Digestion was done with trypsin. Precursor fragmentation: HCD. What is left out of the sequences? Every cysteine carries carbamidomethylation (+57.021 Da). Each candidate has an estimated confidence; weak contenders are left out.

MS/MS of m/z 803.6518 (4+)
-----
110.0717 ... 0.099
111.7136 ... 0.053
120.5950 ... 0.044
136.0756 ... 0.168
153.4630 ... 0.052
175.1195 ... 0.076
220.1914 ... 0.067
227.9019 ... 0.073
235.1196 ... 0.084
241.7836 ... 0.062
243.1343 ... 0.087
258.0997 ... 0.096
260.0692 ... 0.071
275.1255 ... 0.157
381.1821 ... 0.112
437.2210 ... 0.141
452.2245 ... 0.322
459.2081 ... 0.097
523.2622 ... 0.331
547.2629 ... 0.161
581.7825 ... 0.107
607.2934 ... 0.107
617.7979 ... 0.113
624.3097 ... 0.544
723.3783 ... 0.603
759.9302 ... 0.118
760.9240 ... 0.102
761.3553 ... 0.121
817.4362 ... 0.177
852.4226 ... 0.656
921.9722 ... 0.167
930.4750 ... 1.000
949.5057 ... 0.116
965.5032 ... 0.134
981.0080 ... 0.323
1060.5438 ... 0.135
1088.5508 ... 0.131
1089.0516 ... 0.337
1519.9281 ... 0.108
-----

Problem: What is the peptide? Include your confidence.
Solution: SPHHPGFLYGSATPEDRGLQVIEVTAYNR
Confidence in the match: 0.99

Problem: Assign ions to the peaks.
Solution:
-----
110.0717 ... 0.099 immonium H
111.7136 ... 0.053 unassigned
120.5950 ... 0.044 unassigned
136.0756 ... 0.168 immonium Y
153.4630 ... 0.052 unassigned
175.1195 ... 0.076 y1
220.1914 ... 0.067 unassigned
227.9019 ... 0.073 unassigned
235.1196 ... 0.084 int(PH)
241.7836 ... 0.062 unassigned
243.1343 ... 0.087 int(IE)
258.0997 ... 0.096 unassigned
260.0692 ... 0.071 unassigned
275.1255 ... 0.157 int(HH)
381.1821 ... 0.112 unassigned
437.2210 ... 0.141 b8++
452.2245 ... 0.322 y3
459.2081 ... 0.097 b4
523.2622 ... 0.331 y4
547.2629 ... 0.161 b10++
581.7825 ... 0.107 unassigned
607.2934 ... 0.107 unassigned
617.7979 ... 0.113 unassigned
624.3097 ... 0.544 y5
723.3783 ... 0.603 y6
759.9302 ... 0.118 y13++
760.9240 ... 0.102 unassigned
761.3553 ... 0.121 unassigned
817.4362 ... 0.177 y14++
852.4226 ... 0.656 y7
921.9722 ... 0.167 y16-NH3++
930.4750 ... 1.000 y16++
949.5057 ... 0.116 unassigned
965.5032 ... 0.134 y8
981.0080 ... 0.323 y17++
1060.5438 ... 0.135 unassigned
1088.5508 ... 0.131 y20++
1089.0516 ... 0.337 y20++ M+1
1519.9281 ... 0.108 unassigned
-----

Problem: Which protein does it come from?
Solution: Alpha-sarcoglycan (SGCA, Q16586), residues 82 to 110.

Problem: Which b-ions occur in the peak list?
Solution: b4, b8 and b10.

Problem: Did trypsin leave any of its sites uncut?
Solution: The sequence shows 1: after R17.

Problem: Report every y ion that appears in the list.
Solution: y1, y3, y4, y5, y6, y7, y8, y13, y14, y16, y17 and y20.